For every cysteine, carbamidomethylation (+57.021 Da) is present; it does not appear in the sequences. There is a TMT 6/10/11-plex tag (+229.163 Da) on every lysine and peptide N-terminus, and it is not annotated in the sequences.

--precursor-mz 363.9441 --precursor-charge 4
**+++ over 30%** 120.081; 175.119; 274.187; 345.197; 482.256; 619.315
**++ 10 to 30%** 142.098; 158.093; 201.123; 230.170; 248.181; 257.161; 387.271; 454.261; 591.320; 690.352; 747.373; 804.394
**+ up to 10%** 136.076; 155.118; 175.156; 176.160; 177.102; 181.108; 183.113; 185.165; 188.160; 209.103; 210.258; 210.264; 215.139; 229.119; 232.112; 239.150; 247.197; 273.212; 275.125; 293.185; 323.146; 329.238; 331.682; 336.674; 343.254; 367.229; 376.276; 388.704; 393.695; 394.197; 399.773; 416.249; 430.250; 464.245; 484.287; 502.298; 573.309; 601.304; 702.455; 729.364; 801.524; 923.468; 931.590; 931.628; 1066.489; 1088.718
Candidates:
  DHHAGGFDIVR 0.99
PTMs: only the fixed ones | Molecular formula: C61[13C]4H98N19[15N]O18 | Monoisotopic mass: 1451.7473 Da | Precursor error: +0.0 ppm | Matched intensity: 80% | Backbone bonds with an ion: 10 of 10 | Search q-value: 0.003 | Order taken from the database: none
Ions assigned: 120.081: imm(F); 158.093: y1-NH3; 175.119: y1; 181.108: int(HA-CO); 201.123: int(DI-CO); 209.103: int(HA); 229.119: int(DI); 230.170: cleaved tag; 257.161: y2-NH3; 274.187: y2; 275.125: int(HH); 323.146: int(HAGG); 336.674: b4-H2O++; 345.197: b1; 387.271: y3; 393.695: b6-H2O++; 454.261: a2; 464.245: b2-H2O; 482.256: b2; 484.287: y4-H2O; 502.298: y4; 591.320: a3; 601.304: b3-H2O; 619.315: b3; 690.352: b4; 729.364: b5-H2O; 747.373: b5; 804.394: b6; 1066.489: b8

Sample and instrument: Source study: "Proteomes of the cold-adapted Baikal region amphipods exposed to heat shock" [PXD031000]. Experimental condition: organism: Eulimnogammarus verrucosus; material: whole body; mixed conditions: heat shock (24.6 °C, 24 h), control 6 °C before and after exposition, pooled reference. The proteins were cleaved with trypsin. Analysis was carried out on Q Exactive. Peaks come from MaxQuant's processed lists, in which most multiply charged fragments are given as 1+.